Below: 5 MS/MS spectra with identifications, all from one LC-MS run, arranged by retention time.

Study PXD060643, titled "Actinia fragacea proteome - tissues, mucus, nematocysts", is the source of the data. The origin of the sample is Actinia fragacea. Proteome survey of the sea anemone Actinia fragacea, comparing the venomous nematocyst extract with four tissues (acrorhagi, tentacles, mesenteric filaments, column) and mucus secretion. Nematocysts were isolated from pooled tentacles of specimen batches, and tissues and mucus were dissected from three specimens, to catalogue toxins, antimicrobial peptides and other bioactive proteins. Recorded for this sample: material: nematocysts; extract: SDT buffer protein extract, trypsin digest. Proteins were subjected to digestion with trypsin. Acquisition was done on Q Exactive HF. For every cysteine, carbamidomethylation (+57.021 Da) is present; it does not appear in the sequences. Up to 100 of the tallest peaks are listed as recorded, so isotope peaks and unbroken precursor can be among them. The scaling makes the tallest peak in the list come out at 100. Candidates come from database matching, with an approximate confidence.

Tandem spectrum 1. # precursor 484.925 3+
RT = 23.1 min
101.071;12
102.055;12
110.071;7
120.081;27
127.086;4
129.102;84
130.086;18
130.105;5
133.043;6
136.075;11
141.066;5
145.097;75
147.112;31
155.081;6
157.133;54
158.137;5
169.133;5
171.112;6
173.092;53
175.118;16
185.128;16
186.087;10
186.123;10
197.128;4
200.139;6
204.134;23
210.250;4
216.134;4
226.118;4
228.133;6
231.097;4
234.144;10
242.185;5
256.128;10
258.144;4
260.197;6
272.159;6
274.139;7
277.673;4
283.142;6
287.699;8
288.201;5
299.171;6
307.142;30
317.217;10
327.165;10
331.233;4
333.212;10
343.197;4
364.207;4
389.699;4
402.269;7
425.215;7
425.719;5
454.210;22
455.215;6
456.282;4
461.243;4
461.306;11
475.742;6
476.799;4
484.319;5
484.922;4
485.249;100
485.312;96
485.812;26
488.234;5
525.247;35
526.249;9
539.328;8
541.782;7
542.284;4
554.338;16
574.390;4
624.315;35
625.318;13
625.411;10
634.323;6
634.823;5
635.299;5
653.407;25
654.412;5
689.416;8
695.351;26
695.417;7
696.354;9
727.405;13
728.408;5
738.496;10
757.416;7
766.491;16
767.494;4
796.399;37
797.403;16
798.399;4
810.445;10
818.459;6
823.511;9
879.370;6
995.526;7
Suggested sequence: KEETFEDIKVSK [firm, 99%]
Monoisotopic mass: 1451.7508 Da
Fragment annotation: 102.055 [imm E], 120.081 [imm F], 129.102 [y1-H2O], 130.086 [y1-NH3], 130.105 [y1-H2O 13C], 147.112 [y1], 216.134 [y2-H2O], 234.144 [y2], 258.144 [b2], 287.699 [y5(2+)], 288.201 [y5(2+) 13C], 333.212 [y3], 461.306 [y4], 484.922 [prec(3+)], 488.234 [b4], 574.390 [y5], 635.299 [b5], 689.416 [y6], 818.459 [y7], 879.370 [b7]
Likely co-fragmented peptide: ALGGASGQDGVHAALK (3+, m/z 484.59): 185.128 [b2], 260.197 [y2], 299.171 [b4], 331.233 [y3], 402.269 [y4], 539.328 [y5], 695.417 [y7], 810.445 [y8], 995.526 [y10]

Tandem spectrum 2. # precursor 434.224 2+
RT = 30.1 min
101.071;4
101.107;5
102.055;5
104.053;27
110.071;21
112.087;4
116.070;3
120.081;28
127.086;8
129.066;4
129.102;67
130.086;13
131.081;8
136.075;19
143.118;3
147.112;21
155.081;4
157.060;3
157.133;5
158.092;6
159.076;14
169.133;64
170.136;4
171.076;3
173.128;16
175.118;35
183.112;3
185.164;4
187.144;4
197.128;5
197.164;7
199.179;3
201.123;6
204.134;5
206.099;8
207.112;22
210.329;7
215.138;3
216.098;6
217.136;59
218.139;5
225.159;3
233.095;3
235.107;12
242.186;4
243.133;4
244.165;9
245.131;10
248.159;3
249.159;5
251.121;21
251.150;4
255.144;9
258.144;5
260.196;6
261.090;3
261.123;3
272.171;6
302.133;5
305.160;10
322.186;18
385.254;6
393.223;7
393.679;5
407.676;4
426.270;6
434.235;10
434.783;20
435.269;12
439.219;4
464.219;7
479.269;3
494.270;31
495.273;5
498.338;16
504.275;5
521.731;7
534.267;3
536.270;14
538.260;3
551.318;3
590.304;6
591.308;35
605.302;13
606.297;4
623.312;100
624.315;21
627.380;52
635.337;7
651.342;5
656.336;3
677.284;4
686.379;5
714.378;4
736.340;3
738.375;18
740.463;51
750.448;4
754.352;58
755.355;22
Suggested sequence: IMETAFR [firm, 99%]
Monoisotopic mass: 866.4320 Da
Fragment annotation: 102.055 [imm E], 104.053 [imm M], 112.087 [imm R-NH3], 120.081 [imm F], 158.092 [y1-NH3], 175.118 [y1], 217.136 [a2], 218.139 [a2 13C], 245.131 [b2], 302.133 [ETA internal], 305.160 [y2-NH3], 322.186 [y2], 393.223 [y3], 494.270 [y4], 495.273 [y4 13C], 605.302 [y5-H2O], 623.312 [y5], 624.315 [y5 13C], 736.340 [y6-H2O], 754.352 [y6], 755.355 [y6 13C]

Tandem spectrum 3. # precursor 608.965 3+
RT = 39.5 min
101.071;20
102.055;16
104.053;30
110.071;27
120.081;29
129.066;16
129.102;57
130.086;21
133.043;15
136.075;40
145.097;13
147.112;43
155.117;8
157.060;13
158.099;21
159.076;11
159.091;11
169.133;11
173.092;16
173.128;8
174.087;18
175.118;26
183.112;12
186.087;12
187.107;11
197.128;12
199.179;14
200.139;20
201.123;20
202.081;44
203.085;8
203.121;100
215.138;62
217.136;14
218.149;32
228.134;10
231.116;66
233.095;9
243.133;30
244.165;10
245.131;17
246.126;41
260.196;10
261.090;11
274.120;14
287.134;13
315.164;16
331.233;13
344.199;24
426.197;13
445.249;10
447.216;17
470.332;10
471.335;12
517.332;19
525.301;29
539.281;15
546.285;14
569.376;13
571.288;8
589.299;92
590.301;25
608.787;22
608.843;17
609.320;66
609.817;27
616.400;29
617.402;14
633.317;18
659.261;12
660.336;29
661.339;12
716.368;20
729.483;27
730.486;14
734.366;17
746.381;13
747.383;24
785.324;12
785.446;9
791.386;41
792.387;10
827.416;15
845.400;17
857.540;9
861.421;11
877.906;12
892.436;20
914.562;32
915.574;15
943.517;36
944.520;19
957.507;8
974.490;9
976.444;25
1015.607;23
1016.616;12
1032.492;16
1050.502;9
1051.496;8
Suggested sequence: MVLMATQGTTGTSVNDAK [firm, 99%]
Monoisotopic mass: 1823.8757 Da
Fragment annotation: 101.071 [imm Q], 104.053 [imm M], 129.102 [y1-H2O], 130.086 [y1-NH3], 147.112 [y1], 200.139 [y2-H2O], 201.123 [y2-NH3], 203.121 [a2], 218.149 [y2], 231.116 [b2], 287.134 [TQG internal], 315.164 [y3-H2O], 344.199 [b3], 447.216 [y4], 633.317 [y6], 734.366 [y7], 791.386 [y8], 792.387 [y8 13C], 892.436 [y9], 1032.492 [y11-H2O], 1050.502 [y11], 1051.496 [y11 13C]

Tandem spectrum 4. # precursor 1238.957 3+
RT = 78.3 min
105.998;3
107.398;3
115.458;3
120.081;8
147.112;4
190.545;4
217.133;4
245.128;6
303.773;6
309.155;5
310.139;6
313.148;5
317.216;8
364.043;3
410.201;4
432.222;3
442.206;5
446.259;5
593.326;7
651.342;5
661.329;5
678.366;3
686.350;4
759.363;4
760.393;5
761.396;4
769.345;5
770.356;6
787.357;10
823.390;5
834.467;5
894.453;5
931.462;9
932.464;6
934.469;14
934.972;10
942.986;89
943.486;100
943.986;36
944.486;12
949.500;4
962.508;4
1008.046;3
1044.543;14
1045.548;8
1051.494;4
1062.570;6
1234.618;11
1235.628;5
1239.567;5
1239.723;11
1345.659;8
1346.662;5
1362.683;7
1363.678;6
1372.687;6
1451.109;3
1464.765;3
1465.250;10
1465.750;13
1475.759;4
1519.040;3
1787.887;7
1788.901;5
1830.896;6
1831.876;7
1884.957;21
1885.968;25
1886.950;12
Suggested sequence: GSAPFPTEPPFTAFVGNLPPNTIQGDLDQIFEGLK [good, 90%]
Monoisotopic mass: 3713.8617 Da
Fragment annotation: 120.081 [imm F], 147.112 [y1], 217.133 [PF-CO internal], 245.128 [PF internal], 309.155 [PPN internal], 313.148 [b4], 317.216 [y3], 410.201 [PPNT internal], 442.206 [b5-H2O], 446.259 [y4], 593.326 [y5], 651.342 [PPNTIQ internal], 661.329 [PPFTAF internal], 759.363 [a8], 769.345 [b8-H2O], 787.357 [b8], 834.467 [y7], 894.453 [y16(2+)], 934.469 [y17-NH3(2+)], 934.972 [y17-NH3(2+) 13C], 942.986 [y17(2+)], 943.486 [y17(2+) 13C], 943.986 [y17(2+) 13C2], 944.486 [y17(2+) 13C3], 949.500 [y8], 1062.570 [y9], 1234.618 [y11], 1235.628 [y11 13C], 1345.659 [y12-NH3], 1346.662 [y12-NH3 13C], 1362.683 [y12], 1363.678 [y12 13C], 1464.765 [y27(2+)], 1475.759 [y13], 1787.887 [y16], 1788.901 [y16 13C], 1830.896 [b18], 1884.957 [y17], 1885.968 [y17 13C]

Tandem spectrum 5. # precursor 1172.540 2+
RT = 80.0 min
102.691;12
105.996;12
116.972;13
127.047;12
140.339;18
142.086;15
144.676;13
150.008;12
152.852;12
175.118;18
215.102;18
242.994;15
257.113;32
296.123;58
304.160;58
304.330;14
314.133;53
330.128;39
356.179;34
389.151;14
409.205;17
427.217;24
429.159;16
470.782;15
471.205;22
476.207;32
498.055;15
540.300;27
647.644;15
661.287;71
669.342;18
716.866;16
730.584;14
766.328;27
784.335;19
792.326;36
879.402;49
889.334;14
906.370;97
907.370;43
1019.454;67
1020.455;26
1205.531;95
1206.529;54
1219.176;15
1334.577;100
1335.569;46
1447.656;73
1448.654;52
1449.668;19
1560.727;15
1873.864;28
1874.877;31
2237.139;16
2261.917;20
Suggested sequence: (+42.01)-VDVDPDTLLEWLNMGQGDER [firm, 99%]
Monoisotopic mass: 2343.0689 Da
Fragment annotation: 142.086 [b1], 175.118 [y1], 215.102 [DV internal], 257.113 [b2], 296.123 [PDT-H2O internal], 304.160 [y2], 314.133 [PDT internal], 330.128 [DVD internal], 356.179 [b3], 427.217 [PDTL internal], 429.159 [DPDT internal], 471.205 [b4], 476.207 [y4], 540.300 [PDTLL internal], 661.287 [y6], 669.342 [PDTLLE internal], 766.328 [b7-H2O], 784.335 [b7], 792.326 [y7], 879.402 [b8-H2O], 889.334 [y8-NH3], 906.370 [y8], 907.370 [y8 13C], 1019.454 [y9], 1020.455 [y9 13C], 1205.531 [y10], 1206.529 [y10 13C], 1334.577 [y11], 1447.656 [y12], 1448.654 [y12 13C], 1449.668 [y12 13C2], 1560.727 [y13], 1873.864 [y16], 1874.877 [y16 13C]